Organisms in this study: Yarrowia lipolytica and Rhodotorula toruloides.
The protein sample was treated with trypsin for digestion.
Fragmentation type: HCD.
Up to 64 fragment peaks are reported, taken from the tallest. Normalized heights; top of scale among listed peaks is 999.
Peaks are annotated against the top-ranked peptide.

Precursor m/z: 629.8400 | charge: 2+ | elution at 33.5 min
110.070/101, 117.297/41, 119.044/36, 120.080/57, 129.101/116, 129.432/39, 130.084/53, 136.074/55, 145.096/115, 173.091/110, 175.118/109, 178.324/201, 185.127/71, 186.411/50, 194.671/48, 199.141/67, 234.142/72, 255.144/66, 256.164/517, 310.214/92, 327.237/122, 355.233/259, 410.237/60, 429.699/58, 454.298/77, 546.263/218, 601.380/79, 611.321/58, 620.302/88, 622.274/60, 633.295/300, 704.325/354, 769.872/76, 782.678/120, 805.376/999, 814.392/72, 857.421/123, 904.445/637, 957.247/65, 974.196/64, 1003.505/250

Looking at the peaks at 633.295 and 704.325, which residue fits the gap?
Gap of 71.030 observed, consistent with residue mass 71.037 for alanine (A).

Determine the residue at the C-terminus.
It is arginine (R).

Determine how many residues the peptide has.
13 residues in total.

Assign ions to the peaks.
  175.118 y1 +R
  546.263 y5
  633.295 y6 +S
  704.325 y7 +A
  805.376 y8 +T
  904.445 y9 +V
  1003.505 y10 +V
  256.164 b3 +GVV
  355.233 b4 +V
  454.298 b5 +V
  129.101 a2
  327.237 a4
  145.096 internal TA-CO
  173.091 internal TA

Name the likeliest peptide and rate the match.
GVVVVTASGNAER
Probability: 99%